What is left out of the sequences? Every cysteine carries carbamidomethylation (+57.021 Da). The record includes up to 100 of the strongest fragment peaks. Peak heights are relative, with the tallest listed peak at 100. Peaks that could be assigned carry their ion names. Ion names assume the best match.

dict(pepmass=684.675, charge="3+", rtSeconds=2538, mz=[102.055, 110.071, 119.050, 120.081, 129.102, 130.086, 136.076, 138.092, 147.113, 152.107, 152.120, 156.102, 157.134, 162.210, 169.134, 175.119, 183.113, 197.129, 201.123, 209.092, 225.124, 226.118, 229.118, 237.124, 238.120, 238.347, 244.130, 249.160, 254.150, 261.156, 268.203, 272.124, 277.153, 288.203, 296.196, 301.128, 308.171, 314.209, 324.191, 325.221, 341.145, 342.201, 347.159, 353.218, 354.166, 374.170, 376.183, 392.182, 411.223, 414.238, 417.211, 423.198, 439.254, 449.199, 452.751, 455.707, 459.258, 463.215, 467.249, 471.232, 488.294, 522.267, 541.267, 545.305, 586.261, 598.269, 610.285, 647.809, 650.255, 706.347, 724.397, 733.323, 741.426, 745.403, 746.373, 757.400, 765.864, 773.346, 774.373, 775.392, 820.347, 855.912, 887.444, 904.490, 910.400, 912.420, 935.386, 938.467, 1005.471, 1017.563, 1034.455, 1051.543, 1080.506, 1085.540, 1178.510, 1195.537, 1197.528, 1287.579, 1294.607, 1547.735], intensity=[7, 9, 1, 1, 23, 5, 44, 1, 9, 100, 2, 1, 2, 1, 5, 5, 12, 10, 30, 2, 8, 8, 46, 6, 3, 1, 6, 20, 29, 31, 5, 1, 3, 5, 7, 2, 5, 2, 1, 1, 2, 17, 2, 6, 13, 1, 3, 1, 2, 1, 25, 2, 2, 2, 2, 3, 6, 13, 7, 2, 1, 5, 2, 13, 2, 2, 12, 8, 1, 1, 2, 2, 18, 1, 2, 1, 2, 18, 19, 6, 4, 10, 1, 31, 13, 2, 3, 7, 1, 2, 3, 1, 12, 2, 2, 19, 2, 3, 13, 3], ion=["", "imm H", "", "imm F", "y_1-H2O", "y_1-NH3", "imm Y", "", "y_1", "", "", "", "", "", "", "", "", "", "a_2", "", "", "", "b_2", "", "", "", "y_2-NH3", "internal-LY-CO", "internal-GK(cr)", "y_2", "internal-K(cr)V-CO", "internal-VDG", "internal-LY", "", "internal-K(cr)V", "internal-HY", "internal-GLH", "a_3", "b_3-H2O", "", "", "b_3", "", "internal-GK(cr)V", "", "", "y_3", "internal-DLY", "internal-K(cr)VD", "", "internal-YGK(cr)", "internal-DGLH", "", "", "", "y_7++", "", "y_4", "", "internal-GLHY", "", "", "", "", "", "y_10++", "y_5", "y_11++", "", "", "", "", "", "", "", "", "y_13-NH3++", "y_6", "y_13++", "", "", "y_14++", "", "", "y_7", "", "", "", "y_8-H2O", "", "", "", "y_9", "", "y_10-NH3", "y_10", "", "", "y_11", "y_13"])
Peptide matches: {"LDLYGK(cr)VDGLHYFSDNK": "99%"}
Mods: crotonylation on K6; Calculated monoisotopic mass: 2051.0000 Da; Explained intensity: 59%; Cleavages seen: 13 of 16; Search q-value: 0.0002; From protein: Outer membrane porin C (ompC, P06996); Position in protein: 32-48; Stretches of unproven order: L1-D2, G5-K6, G9-L10

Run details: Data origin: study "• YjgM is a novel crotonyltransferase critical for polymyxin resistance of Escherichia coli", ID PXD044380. Sample from Escherichia coli. Peptides were generated by digestion with trypsin. Data were collected with HCD fragmentation on Q Exactive.